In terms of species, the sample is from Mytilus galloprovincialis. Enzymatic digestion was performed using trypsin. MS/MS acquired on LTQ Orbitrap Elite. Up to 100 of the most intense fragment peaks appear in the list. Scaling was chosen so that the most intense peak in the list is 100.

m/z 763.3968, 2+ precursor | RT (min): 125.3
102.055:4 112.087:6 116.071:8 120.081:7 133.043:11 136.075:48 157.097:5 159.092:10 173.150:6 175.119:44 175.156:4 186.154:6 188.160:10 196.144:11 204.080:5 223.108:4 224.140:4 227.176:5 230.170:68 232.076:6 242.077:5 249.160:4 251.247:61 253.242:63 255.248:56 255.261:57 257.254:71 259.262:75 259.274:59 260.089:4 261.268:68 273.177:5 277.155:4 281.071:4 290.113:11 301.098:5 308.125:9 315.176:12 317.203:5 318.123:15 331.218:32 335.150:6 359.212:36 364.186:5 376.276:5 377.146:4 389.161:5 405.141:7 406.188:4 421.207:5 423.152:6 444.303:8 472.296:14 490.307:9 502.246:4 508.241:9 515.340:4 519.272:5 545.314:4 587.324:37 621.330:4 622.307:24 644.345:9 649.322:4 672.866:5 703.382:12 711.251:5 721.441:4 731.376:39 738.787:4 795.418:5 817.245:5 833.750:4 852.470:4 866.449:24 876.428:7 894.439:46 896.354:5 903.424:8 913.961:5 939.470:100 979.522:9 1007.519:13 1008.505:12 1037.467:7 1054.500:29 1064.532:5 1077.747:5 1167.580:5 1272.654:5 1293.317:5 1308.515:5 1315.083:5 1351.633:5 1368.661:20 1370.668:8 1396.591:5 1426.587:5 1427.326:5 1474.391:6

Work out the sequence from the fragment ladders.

The 2+ precursor ion, m/z 763.3968, has neutral mass 1524.779 Da.

For the y series, read from the C-terminus and start from water plus a proton (19.018):
y1 175.119: +156.101 = R
y2 335.150: +160.031 = C(+57.02)
y3 406.188: +71.038 = A
y4 519.272: +113.084 = L/I
y6 795.418: +276.146 = a gap that could be L/I + Y
y8 939.470: +144.052 = a gap that could be G + S
y9 1054.500: +115.030 = maybe D
y10 1167.580: +113.080 = L/I
Delta mass, final y ion to intact peptide (MH+): 358.21 = E with the terminal +229.16

We read the b series from the N-terminus, starting from a proton (1.007):
b1 359.212: +358.205 = E with the terminal +229.16
b2 472.296: +113.084 = L/I
b3 587.324: +115.028 = maybe D
b4 644.345: +57.021 = G
b5 731.376: +87.031 = S
b6 894.439: +163.063 = Y
b7 1007.519: +113.080 = L/I

Putting the steps together: (+229.16)-EL{115.028}GSYLLAC(+57.02)R. This is not a full sequence. I and L are not distinguished.

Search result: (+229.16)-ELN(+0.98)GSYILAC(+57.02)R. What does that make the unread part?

N(+0.98) weighs 115.027, for the gap of 115.028.
The whole peptide comes to 1524.781 Da, against 1524.779 measured.

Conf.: 99%
Annotation: 939.470 = y8, 230.170 = whole tag, 136.075 = immonium Y, 894.439 = b6, 175.119 = y1, 731.376 = b5, 587.324 = b3, 359.212 = b1, 331.218 = a1, 1054.500 = y9, 866.449 = a6, 318.123 = y2-17, 472.296 = b2, 1007.519 = b7, 703.382 = a5, 290.113 = int(GSY-18), 133.043 = immonium C(cam), 644.345 = b4, 979.522 = a7, 308.125 = int(GSY), 444.303 = a2, 1037.467 = y9-17, 876.428 = b6-18, 335.150 = y2, 423.152 = int(N(+0.98)GSY), 112.087 = immonium R-17, 519.272 = y4, 242.077 = int(N(+0.98)GS-18), 421.207 = int(GSYI), 1167.580 = y10, 389.161 = y3-17, 364.186 = int(SYI), 795.418 = y6, 502.246 = y4-17, 260.089 = int(N(+0.98)GS), 102.055 = immonium E, 406.188 = y3